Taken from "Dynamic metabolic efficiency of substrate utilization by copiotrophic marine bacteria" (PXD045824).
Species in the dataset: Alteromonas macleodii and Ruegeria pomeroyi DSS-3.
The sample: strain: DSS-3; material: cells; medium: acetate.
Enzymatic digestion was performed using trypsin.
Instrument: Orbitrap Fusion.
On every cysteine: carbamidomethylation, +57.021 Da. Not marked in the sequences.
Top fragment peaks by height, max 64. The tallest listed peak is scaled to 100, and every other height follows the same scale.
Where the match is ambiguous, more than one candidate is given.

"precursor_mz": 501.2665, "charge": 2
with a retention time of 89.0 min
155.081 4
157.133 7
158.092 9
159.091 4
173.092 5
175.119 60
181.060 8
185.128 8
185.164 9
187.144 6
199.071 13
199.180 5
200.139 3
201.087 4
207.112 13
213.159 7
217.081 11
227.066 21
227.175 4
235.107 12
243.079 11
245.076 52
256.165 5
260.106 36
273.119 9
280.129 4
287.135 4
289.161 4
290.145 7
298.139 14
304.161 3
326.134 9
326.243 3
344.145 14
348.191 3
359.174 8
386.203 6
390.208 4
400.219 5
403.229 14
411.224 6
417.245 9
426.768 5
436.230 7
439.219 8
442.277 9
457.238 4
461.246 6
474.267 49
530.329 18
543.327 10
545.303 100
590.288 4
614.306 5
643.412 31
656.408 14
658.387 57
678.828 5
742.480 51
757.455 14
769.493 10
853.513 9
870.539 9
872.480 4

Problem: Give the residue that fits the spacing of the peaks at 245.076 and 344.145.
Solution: For a gap of 99.069, the match is valine (V), with residue mass 99.068.

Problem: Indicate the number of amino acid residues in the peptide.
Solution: It contains 9 residues.

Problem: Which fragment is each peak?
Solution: 157.133 = internal LA-CO, 158.092 = y1-NH3+, 175.119 = y1+, 185.128 = internal LA, 185.164 = internal VL-CO, 213.159 = internal VL, 217.081 = a2+, 227.066 = b2-H2O+, 245.076 = b2+, 256.165 = internal LAA, 273.119 = y2-NH3+, 290.145 = y2+, 326.134 = b3-H2O+, 344.145 = b3+, 386.203 = y3-NH3+, 403.229 = y3+, 439.219 = b4-H2O+, 474.267 = y4+, 545.303 = y5+, 658.387 = y6+, 757.455 = y7+, 872.480 = y8+

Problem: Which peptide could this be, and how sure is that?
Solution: EDVLAALDR (0.99)
Further peaks fit a co-eluting peptide: MQVILLER [z=2] - 260.106 = b2+, 304.161 = y2+, 359.174 = b3+, 417.245 = y3+, 530.329 = y4+, 643.412 = y5+, 742.480 = y6+, 870.539 = y7+